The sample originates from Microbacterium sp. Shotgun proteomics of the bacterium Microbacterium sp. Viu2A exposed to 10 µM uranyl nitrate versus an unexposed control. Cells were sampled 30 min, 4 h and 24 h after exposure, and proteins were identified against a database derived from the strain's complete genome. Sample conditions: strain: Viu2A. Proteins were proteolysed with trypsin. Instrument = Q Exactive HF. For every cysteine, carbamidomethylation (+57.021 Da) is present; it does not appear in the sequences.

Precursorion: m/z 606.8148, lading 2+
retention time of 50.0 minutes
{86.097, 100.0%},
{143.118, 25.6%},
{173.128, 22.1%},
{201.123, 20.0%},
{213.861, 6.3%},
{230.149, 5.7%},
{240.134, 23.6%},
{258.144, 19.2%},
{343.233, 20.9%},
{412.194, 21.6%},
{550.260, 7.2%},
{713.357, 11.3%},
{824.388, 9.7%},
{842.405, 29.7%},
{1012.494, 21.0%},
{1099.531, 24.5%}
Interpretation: ISGIESTLHAQG (confidence 99%)
Modifications: none
Precursor error: +0.4 ppm
Share of listed intensity explained: 84%
Order not fixed by the main ion series: S6-L8, H9-G12
Peak labels:
mz,ion
86.097,imm. L/I
173.128,a2
201.123,b2
230.149,a3
240.134,b3-18
258.144,b3
412.194,y4
713.357,y7
824.388,y8-18
842.405,y8
1012.494,y10
1099.531,y11